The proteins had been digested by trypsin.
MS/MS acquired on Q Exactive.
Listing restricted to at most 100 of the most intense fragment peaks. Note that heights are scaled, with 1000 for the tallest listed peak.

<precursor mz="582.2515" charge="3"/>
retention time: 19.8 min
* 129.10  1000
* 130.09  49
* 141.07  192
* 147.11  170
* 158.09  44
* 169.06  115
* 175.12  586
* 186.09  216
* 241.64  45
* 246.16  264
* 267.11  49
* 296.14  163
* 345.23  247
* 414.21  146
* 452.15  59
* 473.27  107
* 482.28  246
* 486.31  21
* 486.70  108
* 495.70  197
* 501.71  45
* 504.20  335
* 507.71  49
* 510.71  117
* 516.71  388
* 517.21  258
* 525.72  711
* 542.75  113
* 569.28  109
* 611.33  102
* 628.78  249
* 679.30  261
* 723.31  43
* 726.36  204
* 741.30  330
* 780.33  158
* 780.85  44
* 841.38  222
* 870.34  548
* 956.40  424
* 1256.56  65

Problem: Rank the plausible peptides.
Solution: ANDSTGDKDDDEHVAR
Match confidence: near certain

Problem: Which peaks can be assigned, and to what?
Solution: 158.09 -> a2 | 169.06 -> b2-NH3 | 175.12 -> y1 | 186.09 -> b2 | 241.64 -> y4++ | 246.16 -> y2 | 267.11 -> internal-EH | 345.23 -> y3 | 482.28 -> y4 | 542.75 -> y9++ | 611.33 -> y5 | 628.78 -> y11++ | 679.30 -> y12++ | 726.36 -> y6 | 741.30 -> b14-H2O++ | 780.33 -> y14++ | 841.38 -> y7 | 956.40 -> y8 | 1256.56 -> y11

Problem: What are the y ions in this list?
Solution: y1, y2, y3, y4, y5, y6, y7, y8, y9, y11, y12 and y14.

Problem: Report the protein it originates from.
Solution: TSA1-like protein (NAI2, Q9LSB4), residues 401 to 416; the same sequence is also encoded elsewhere (other genes: 2).

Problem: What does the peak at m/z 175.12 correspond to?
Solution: m/z 175.12 is labelled y1, which refers to the last residue (R), charge 1+.